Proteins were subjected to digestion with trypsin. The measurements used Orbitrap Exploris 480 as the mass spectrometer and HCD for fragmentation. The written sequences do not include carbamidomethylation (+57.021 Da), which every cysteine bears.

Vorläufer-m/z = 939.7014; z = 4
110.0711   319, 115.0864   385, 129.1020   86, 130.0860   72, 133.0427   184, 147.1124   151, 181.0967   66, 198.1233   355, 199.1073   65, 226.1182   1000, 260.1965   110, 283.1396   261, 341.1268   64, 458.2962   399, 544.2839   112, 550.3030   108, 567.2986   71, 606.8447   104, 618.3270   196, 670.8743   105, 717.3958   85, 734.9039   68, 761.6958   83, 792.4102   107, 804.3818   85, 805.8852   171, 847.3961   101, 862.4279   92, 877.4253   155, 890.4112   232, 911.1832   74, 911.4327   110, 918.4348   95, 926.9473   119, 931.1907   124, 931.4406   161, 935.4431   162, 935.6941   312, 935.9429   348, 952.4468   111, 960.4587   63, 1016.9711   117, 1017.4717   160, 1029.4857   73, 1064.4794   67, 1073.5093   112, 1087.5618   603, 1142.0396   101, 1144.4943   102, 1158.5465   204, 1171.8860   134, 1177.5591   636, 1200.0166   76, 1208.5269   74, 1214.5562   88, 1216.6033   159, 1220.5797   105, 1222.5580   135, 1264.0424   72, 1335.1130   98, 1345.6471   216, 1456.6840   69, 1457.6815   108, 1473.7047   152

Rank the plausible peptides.
1. PQGPQQRPPLLQQCCN[+0.9840]ELHQEEPLCVCPTLK - 99%

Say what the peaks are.
147.1124,y(1)
260.1965,y(2)
458.2962,y(4)
618.3270,y(5)
717.3958,y(6)
877.4253,y(7)
1087.5618,y(9)
544.2839,y(9)(2+)
1216.6033,y(10)
1345.6471,y(11)
1473.7047,y(12)
805.8852,y(13)(2+)
862.4279,y(14)(2+)
926.9473,y(15)(2+)
1064.4794,y(17)(2+)
1144.4943,y(18)(2+)
1208.5269,y(19)(2+)
1158.5465,y(28)(3+)
1177.5591,y(29)(3+)
226.1182,b(2)
283.1396,b(3)
792.4102,b(7)
550.3030,b(10)(2+)
606.8447,b(11)(2+)
670.8743,b(12)(2+)
734.9039,b(13)(2+)
952.4468,b(16)(2+)
1016.9711,b(17)(2+)
1073.5093,b(18)(2+)
1142.0396,b(19)(2+)
761.6958,b(19)(3+)
804.3818,b(20)(3+)
847.3961,b(21)(3+)
1335.1130,b(22)(2+)
890.4112,b(22)(3+)
960.4587,b(24)(3+)
129.1020,y(1)-18
130.0860,y(1)-17
1456.6840,y(12)-17
918.4348,y(15)-17(2+)
1200.0166,y(19)-17(2+)
1264.0424,y(20)-17(2+)
198.1233,a(2)
935.4431,p-17(4+)
181.0967,int. PT-18
199.1073,int. PT
110.0711,immonium H
133.0427,immonium C(cam)
935.6941,p-17(4+)+i
935.9429,p-17(4+)+2i
1017.4717,b(17)(2+)+i
1457.6815,y(12)-17+i

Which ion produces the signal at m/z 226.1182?
m/z 226.1182 = b(2); the first 2 residues (PQ), charge 1+.

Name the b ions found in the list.
b2, b3, b7, b10, b11, b12, b13, b16, b17, b18, b19, b20, b21, b22 and b24.

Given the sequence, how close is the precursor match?
Calculation gives m/z 939.6995, hence an error of +2.0 ppm.